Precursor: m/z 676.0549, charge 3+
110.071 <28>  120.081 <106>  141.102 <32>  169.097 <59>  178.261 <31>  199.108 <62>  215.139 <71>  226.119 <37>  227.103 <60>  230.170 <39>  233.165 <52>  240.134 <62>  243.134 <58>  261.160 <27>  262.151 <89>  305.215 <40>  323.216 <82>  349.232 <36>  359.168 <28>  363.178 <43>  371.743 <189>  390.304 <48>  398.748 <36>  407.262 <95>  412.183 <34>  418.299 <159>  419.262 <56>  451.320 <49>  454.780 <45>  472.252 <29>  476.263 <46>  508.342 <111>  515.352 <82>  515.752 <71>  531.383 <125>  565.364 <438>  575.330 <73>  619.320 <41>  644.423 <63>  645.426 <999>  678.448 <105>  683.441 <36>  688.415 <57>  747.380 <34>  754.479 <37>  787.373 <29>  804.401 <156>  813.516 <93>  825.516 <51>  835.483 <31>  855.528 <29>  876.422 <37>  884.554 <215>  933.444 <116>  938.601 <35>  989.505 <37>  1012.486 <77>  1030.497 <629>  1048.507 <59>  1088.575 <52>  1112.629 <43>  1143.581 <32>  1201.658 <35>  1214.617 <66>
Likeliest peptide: IEDGVPQHLVLFLGGK[TMTpro]
Chance of being right: 90%
Chemical formula: C88[13C]7H153N21[15N]2O25
Error: -7.6 ppm
Share of listed intensity explained: 25%
Backbone bonds with an ion: 9 of 15
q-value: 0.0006
Species: Mus musculus
Neutral mass: 2025.143 Da
Matched peaks: 451.32 is y1+ +K[TMTpro], 508.34 is y2+ +G, 565.36 is y3+ +G, 678.45 is y4+ +L, 825.52 is y5+ +F, 938.60 is y6+ +L, 243.13 is b2+ +IE, 876.42 is b8+, 989.51 is b9+ +L, 1088.58 is b10+ +V, 1201.66 is b11+ +L, 215.14 is a2+, 363.18 is int. PQH, 476.26 is int. PQHL, 575.33 is int. PQHLV, 688.42 is int. PQHLVL, 110.07 is Imm-H, 120.08 is Imm-F, 305.22 is whole tag

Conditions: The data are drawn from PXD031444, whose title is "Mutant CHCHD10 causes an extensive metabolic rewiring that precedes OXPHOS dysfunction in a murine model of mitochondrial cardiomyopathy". The sample was taken from Mus musculus. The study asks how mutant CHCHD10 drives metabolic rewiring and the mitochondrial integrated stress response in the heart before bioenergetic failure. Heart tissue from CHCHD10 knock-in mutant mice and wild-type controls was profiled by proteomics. Conditions of this sample: material: heart. The sample was digested using trypsin. Acquired on Orbitrap Fusion Lumos with HCD.